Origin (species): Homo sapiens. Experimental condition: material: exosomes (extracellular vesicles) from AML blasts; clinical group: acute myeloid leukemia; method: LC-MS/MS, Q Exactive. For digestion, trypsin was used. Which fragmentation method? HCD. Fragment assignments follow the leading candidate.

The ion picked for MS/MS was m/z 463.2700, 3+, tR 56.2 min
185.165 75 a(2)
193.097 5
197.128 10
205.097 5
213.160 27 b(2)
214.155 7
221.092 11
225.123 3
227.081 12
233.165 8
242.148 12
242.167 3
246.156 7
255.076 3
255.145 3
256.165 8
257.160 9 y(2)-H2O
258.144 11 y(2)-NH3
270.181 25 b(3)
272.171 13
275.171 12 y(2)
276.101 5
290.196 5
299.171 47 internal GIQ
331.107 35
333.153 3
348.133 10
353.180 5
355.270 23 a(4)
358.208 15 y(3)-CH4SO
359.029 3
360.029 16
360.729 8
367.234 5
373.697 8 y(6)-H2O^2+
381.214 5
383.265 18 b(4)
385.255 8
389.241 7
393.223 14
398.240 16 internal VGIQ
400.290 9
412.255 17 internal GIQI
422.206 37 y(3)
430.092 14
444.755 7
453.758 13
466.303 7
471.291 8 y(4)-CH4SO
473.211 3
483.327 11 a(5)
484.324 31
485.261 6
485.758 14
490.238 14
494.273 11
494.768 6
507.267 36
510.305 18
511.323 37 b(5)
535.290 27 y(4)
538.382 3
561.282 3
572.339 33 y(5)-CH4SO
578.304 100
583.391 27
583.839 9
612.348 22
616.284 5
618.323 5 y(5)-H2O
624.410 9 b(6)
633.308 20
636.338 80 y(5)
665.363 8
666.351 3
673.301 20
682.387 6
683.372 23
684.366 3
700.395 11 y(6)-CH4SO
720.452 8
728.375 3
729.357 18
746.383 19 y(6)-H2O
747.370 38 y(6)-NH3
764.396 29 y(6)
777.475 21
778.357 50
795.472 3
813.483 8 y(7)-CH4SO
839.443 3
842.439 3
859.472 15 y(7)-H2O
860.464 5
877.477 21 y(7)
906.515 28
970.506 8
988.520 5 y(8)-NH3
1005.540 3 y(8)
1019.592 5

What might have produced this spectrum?
LVGIQIQTLM(+15.99)QK
Estimated probability: 99%
Other candidates: nothing close

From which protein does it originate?
Transcobalamin-1 (TCN1, P20061), residues 63 to 74.

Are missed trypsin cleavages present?
None were missed.

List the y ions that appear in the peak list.
y2, y3, y4, y5, y6, y7 and y8.